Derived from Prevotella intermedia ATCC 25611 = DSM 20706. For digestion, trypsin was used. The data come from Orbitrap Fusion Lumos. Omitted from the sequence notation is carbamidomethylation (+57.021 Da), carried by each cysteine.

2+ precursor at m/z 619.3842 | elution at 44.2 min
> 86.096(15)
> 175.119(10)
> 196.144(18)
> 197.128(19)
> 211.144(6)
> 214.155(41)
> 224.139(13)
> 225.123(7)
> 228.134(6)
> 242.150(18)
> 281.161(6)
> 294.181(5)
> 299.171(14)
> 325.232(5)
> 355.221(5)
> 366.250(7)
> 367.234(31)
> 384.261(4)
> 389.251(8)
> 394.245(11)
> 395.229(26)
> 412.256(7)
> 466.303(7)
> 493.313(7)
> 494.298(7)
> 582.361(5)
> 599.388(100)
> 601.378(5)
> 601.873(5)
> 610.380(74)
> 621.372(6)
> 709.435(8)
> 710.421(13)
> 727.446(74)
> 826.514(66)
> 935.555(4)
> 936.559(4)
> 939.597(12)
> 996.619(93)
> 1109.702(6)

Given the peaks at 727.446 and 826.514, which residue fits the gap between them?
The residue matching the gap of 99.068 is valine (V), residue mass 99.068.

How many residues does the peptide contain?
Residues: 11.

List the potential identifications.
QLGLVQPITLR
Confidence in the match: 99%

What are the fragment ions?
86.10 is immonium L/I, 175.12 is y1, 211.14 is internal PI, 214.16 is a2, 224.14 is b2-H2O, 225.12 is b2-NH3, 228.13 is internal VQ, 242.15 is b2, 281.16 is b3-H2O, 299.17 is b3, 355.22 is y6-H2O²⁺, 384.26 is a4, 389.25 is y3, 394.25 is b4-H2O, 395.23 is b4-NH3, 412.26 is b4, 493.31 is b5-H2O, 494.30 is b5-NH3, 582.36 is y5-NH3, 599.39 is y5, 610.38 is prec-H2O²⁺, 621.37 is b6-H2O, 709.44 is y6-H2O, 710.42 is y6-NH3, 727.45 is y6, 826.51 is y7, 939.60 is y8, 996.62 is y9, 1109.70 is y10

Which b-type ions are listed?
b2, b3 and b4.

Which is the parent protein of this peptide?
Chromosome (Plasmid) partitioning protein ParB (PI172_0561, A0AAD1BGP1), residues 77 to 87 (shared; other genes: 5).

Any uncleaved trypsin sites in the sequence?
No site was missed.

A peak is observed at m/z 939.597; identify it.
You are looking at y8 at m/z 939.597, which corresponds to the last 8 residues (LVQPITLR), charge 1+.